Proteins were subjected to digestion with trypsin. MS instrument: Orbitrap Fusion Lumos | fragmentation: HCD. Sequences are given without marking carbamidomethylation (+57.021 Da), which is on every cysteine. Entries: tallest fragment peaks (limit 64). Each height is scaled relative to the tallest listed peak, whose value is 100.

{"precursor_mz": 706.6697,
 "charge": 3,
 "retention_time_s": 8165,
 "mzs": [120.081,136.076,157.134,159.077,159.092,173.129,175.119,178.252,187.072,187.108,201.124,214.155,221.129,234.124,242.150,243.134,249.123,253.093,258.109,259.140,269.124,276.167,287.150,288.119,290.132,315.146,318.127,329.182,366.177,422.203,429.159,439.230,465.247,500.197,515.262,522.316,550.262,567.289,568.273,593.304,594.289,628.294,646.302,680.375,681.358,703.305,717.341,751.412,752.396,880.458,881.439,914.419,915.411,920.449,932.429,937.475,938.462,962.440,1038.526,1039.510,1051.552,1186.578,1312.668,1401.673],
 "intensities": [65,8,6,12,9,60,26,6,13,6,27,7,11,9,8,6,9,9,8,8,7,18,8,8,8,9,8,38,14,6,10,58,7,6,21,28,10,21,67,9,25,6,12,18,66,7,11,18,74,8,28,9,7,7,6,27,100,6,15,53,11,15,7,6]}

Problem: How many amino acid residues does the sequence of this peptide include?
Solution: A total of 19 residues.

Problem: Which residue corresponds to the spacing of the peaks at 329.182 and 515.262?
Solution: Here the gap is 186.080, a match for tryptophan (W) with its residue mass of 186.079.

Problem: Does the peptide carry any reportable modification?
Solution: Yes, it is modified: deamidation on Q16.

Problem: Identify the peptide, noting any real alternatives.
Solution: SLQWMAGGTFTGEALQ[Deamidated]YTR 95%

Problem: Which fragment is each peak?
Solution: immonium F at 120.08; immonium Y at 136.08; int(GT) at 159.08; immonium W at 159.09; a2 at 173.13; y1 at 175.12; int(GE) at 187.07; b2 at 201.12; int(LQ-CO) at 214.16; int(TF-CO) at 221.13; int(LQ) at 242.15; int(LQ[Deamidated]) at 243.13; int(TF) at 249.12; int(GEA) at 258.11; y2-NH3 at 259.14; y2 at 276.17; int(QW-CO) at 287.15; int(TGE) at 288.12; int(WM-CO) at 290.13; int(QW) at 315.15; int(WM) at 318.13; b3 at 329.18; y3-NH3 at 422.20; y3 at 439.23; b4 at 515.26; y4-H2O at 550.26; y4 at 568.27; b5-H2O at 628.29; b5 at 646.30; y5 at 681.36; b6 at 717.34; y6 at 752.40; y7 at 881.44; b9-H2O at 914.42; b9-NH3 at 915.41; y8-H2O at 920.45; b9 at 932.43; y8 at 938.46; y9 at 1039.51; y10 at 1186.58; y13 at 1401.67

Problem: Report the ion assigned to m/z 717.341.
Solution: m/z 717.341 represents b6, namely the first 6 residues (SLQWMA), charge 1+.

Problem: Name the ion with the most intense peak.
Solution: m/z 938.462 is due to y8, that is, the last 8 residues (GEALQYTR), charge 1+.

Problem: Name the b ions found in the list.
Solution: b2, b3, b4, b5, b6 and b9.

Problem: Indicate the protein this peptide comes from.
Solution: Collagen alpha-1(VI) chain (COL6A1, P12109), residues 693 to 711.